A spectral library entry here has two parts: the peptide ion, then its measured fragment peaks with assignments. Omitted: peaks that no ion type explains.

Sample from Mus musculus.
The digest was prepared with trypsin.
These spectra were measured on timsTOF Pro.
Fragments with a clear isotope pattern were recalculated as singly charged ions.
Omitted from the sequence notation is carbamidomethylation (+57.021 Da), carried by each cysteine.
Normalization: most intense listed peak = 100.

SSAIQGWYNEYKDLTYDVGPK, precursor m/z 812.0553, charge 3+
228.096, 5 = b3-H2O / 246.106, 8 = b3 / 400.250, 6 = y4 /
487.252, 2 = b5 / 568.295, 2 = y10++ / 714.357, 2 = y12++ /
754.035, 2 = y19+++ / 779.398, 10 = y7 / 892.472, 3 = y8 /
1007.499, 7 = y9 / 1029.486, 3 = y17-H2O++ / 1029.974, 10 = y17-NH3++ /
1130.554, 15 = y19++ / 1165.551, 3 = y20-NH3++ / 1541.748, 5 = y13 /
1704.802, 17 = y14 / 1890.885, 13 = y15 / 1947.920, 89 = y16 /
2075.966, 100 = y17 / 2189.061, 29 = y18
Estimated confidence: 99%

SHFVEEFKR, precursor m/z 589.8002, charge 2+
225.097, 9 = b2 / 372.164, 20 = b3 / 433.250, 3 = y3-NH3 /
450.279, 8 = y3 / 505.226, 3 = internal FVEE / 579.318, 17 = y4 /
600.281, 2 = b5 / 691.342, 3 = y5-NH3 / 708.367, 25 = y5 /
711.315, 2 = b6-H2O / 790.411, 3 = y6-NH3 / 807.436, 59 = y6 /
937.476, 7 = y7-NH3 / 954.501, 100 = y7 / 1091.564, 9 = y8 /
1178.592, 62 = p
Estimated confidence: 99%